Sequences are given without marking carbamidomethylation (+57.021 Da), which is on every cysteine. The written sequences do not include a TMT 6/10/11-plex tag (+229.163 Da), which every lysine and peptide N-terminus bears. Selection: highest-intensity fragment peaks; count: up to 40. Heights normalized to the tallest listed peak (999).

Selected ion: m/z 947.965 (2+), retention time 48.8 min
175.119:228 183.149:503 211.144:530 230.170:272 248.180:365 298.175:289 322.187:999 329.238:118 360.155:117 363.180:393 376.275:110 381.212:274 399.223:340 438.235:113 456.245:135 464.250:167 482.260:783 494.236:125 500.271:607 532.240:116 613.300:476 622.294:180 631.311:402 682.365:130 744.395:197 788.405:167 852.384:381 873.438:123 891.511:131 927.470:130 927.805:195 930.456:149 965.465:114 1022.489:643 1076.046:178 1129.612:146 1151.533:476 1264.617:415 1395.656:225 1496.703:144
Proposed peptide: GTLASLGFDYYN[Deamidated]MGR (30%)
Observed mass: 1893.915 Da
Marked peaks:
175.119 228 y1
183.149 503 ?
211.144 530 ?
230.170 272 tag ion
248.180 365 ?
298.175 289 ?
322.187 999 ?
329.238 118 ?
360.155 117 ?
363.180 393 y3
376.275 110 ?
381.212 274 ?
399.223 340 ?
438.235 113 ?
456.245 135 ?
464.250 167 ?
482.260 783 ?
494.236 125 ?
500.271 607 ?
532.240 116 ?
613.300 476 ?
622.294 180 ?
631.311 402 ?
682.365 130 ?
744.395 197 ?
788.405 167 ?
852.384 381 ?
873.438 123 ?
891.511 131 ?
927.470 130 ?
927.805 195 ?
930.456 149 ?
965.465 114 ?
1022.489 643 ?
1076.046 178 ?
1129.612 146 ?
1151.533 476 ?
1264.617 415 ?
1395.656 225 ?
1496.703 144 ?

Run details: Origin (species): Oceanidesulfovibrio marinus. Sample details: run type: fraction series; strain: CS1; material: cells. Proteins were subjected to digestion with trypsin. Instrument: Q Exactive Plus; fragmentation: HCD.